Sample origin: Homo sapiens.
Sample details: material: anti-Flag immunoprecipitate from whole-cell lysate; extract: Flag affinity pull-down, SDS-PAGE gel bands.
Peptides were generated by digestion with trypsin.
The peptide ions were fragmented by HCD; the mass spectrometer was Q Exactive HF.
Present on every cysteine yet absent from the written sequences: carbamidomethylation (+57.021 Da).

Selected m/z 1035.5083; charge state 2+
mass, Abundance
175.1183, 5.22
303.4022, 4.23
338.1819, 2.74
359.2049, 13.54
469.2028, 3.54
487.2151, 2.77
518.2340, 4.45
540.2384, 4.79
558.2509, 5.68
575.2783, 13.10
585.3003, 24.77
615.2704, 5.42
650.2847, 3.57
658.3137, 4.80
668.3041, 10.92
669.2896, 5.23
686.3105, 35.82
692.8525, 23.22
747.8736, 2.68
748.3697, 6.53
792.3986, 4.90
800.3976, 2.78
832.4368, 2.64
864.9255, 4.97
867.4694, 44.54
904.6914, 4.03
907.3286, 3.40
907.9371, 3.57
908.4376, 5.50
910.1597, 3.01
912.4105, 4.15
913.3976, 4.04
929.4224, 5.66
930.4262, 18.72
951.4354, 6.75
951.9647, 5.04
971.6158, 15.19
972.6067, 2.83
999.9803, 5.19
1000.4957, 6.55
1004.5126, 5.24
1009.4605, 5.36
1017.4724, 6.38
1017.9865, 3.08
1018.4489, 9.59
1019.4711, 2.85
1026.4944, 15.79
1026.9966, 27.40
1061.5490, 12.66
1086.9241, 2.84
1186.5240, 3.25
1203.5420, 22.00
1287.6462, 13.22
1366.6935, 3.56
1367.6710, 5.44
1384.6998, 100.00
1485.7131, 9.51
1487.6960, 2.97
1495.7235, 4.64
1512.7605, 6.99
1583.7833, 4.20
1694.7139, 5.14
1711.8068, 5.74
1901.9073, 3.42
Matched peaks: 1384.6998 y(13) | 867.4694 y(8) | 686.3105 b(8) | 1026.9966 parent-NH3(2+) | 585.3003 y(5) | 692.8525 y(13)(2+) | 1203.5420 b(13) | 1026.4944 parent-H2O(2+) | 359.2049 y(3) | 1287.6462 y(12) | 1061.5490 y(10) | 668.3041 b(8)-H2O | 1485.7131 b(16) | 1512.7605 y(14) | 748.3697 y(14)-NH3(2+) | 1711.8068 b(18) | 558.2509 b(7) | 908.4376 y(18)(2+) M+1 | 1367.6710 y(13)-NH3 | 1009.4605 b(11) | 669.2896 b(8)-NH3 | 175.1183 y(1) | 999.9803 y(20)(2+) | 792.3986 y(15)(2+) | 658.3137 a(8) | 540.2384 b(7)-H2O | 1495.7235 y(14)-NH3 | 518.2340 int. PPEGH | 1583.7833 y(15) | 907.9371 y(18)(2+) | 1366.6935 y(13)-H2O | 469.2028 b(6)-H2O | 1901.9073 y(19) | 1186.5240 b(13)-NH3 | 487.2151 b(6) | 747.8736 y(14)-H2O(2+)
Sequence: APSSGSAQPPEGHPGKPEPSR
Confidence: 99%
Modifications: none
Molecular formula: C87H136N28O31
Calculated mass: 2068.9926 Da
Mass error: +4.5 ppm
Bond coverage: 12 of 20
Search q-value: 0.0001
Species: Homo sapiens